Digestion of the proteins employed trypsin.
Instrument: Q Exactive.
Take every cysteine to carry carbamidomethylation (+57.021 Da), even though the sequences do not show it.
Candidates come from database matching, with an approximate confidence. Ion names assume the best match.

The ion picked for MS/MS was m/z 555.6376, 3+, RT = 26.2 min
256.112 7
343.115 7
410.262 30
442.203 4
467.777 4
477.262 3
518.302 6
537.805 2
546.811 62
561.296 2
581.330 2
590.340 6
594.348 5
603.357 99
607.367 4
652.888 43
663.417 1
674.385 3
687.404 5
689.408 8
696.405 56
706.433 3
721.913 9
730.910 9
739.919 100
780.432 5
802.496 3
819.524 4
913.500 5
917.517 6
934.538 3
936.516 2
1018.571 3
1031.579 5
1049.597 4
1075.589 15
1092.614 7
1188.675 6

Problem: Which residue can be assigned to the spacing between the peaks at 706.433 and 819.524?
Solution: Subtraction gives 113.091, which matches the residue mass of leucine or isoleucine (L/I) (113.084).

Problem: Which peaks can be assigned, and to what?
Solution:
y6++ 410.26
y7++ 467.78
y3-NH3+ 477.26
y8++ 518.30
y9-H2O++ 537.81
y9++ 546.81
y4-NH3+ 590.34
y10-H2O++ 594.35
y10++ 603.36
y4+ 607.37
y11++ 652.89
y12-H2O++ 687.40
y5-NH3+ 689.41
y12++ 696.41
y5+ 706.43
y13-H2O++ 730.91
y13++ 739.92
y6-NH3+ 802.50
y6+ 819.52
y7-NH3+ 917.52
y7+ 934.54
y8-NH3+ 1018.57
y9-NH3+ 1075.59
y9+ 1092.61
y10-NH3+ 1188.68

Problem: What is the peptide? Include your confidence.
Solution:
1) DASSVLGTDIVLYRR (confidence 0.99)

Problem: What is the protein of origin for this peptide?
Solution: Alanine-tRNA ligase, putative (DUF760) (At1g48450, Q9LP80), residues 130 to 144.

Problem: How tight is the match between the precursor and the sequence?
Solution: Calculated m/z: 555.6371; error: +1.0 ppm.

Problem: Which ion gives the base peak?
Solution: m/z 739.919 is identified as y13++, representing the last 13 residues (SSVLGTDIVLYRR), charge 2+.

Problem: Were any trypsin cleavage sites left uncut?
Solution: The enzyme failed to cut after R14, giving a count of 1.